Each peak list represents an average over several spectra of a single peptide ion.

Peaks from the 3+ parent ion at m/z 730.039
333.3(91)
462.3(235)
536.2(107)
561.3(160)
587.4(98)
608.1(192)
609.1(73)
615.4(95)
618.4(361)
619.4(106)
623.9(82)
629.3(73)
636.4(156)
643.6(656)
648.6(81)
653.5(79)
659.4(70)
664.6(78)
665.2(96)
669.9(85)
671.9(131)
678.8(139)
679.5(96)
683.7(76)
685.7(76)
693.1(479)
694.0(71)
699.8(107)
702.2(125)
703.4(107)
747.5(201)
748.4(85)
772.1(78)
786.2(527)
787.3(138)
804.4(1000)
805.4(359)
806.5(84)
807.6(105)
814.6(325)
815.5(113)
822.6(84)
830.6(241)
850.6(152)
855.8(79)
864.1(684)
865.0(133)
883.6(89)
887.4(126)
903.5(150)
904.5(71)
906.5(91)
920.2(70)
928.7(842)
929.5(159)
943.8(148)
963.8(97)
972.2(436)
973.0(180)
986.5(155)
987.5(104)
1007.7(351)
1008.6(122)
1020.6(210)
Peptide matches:
* VIGHEFFGVIDAVGEGVESAR, very high
Monoisotopic mass: 2187.0960 Da
Matched intensity: 66%
Species: Escherichia coli
Peak annotations:
333.3	y3
462.3	y4
561.3	y5
608.1	b11++
618.4	y6
619.4	y6 isotope
643.6	b12++
659.4	y19+++
693.1	b13++
747.5	y7
748.4	y7 isotope
786.2	b15++
804.4	y8
805.4	y8 isotope
814.6	b16++
830.6	b7
864.1	b17++
887.4	b8
903.5	y9
904.5	y9 isotope
928.7	b18++
972.2	b19++
986.5	b9
987.5	b9 isotope
1007.7	b20++

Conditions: Origin (species): Escherichia coli. The fragmentation method was CID. MS2 resolution: low (0.5 m/z tolerance).